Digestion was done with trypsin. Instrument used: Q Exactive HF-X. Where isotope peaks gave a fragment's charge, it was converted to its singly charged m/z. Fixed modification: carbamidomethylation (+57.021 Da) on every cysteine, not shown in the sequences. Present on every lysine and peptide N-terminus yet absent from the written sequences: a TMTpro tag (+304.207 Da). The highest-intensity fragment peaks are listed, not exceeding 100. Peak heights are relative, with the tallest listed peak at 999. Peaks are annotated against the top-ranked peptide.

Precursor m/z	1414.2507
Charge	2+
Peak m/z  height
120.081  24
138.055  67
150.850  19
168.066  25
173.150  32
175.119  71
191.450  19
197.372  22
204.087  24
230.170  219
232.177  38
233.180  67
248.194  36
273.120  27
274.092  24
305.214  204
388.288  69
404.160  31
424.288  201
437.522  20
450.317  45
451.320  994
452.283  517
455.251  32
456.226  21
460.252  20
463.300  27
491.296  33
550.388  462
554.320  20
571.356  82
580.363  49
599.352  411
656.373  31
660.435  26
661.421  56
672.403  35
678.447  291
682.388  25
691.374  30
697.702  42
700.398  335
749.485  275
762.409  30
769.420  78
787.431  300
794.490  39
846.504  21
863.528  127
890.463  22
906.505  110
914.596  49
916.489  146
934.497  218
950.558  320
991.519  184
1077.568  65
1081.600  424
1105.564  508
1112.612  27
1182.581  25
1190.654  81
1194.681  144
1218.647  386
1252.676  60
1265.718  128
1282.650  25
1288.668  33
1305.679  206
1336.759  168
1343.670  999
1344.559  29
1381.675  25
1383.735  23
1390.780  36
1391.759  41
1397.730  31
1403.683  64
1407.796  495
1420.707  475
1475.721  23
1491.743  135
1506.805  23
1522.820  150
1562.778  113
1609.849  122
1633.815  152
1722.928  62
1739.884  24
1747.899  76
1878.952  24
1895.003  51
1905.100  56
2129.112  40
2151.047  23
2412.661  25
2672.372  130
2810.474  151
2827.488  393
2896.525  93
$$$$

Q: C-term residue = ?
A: Lysine (K).

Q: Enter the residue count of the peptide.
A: Its length is 21 residues.

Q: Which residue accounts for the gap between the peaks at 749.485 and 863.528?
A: The difference is 114.043, which corresponds to asparagine (N), residue mass 114.043.

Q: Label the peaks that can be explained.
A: 451.32 (y1+), 550.39 (y2+), 678.45 (y3+), 749.49 (y4+), 863.53 (y5+), 950.56 (y6+), 1081.60 (y7+), 1194.68 (y8+), 1265.72 (y9+), 1336.76 (y10+), 1407.80 (y11+), 1522.82 (y12+), 1609.85 (y13+), 1722.93 (y14+), 452.28 (b1+), 599.35 (b2+), 700.40 (b3+), 787.43 (b4+), 934.50 (b5+), 991.52 (b6+), 1105.56 (b7+), 1218.65 (b8+), 1305.68 (b9+), 1420.71 (b10+), 1491.74 (b11+), 1562.78 (b12+), 1633.82 (b13+), 660.44 (y3-H2O+), 661.42 (y3-NH3+), 846.50 (y5-NH3+), 1390.78 (y11-NH3+), 682.39 (b3-H2O+), 769.42 (b4-H2O+), 916.49 (b5-H2O+), 1403.68 (b10-NH3+), 424.29 (a1+), 571.36 (a2+), 672.40 (a3+), 906.51 (a5+), 1077.57 (a7+), 1190.65 (a8+), 2827.49 (precursor+), 273.12 (internal SNA), 404.16 (internal MSNA), 120.08 (imm(F)), 305.21 (intact tag)

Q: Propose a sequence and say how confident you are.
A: FFTSFGNLSN[Deamidated]AAAIMSNAQVK (confidence 0.99)

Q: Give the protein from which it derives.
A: Hemoglobin subunit beta-like (LOC103062685, A0A9F2RFP6), residues 42 to 62.

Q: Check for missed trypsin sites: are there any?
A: The peptide contains none.

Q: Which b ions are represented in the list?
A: b1, b2, b3, b4, b5, b6, b7, b8, b9, b10, b11, b12 and b13.

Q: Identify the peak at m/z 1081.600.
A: At m/z 1081.600: y7+, corresponding to the last 7 residues (MSNAQVK), charge 1+.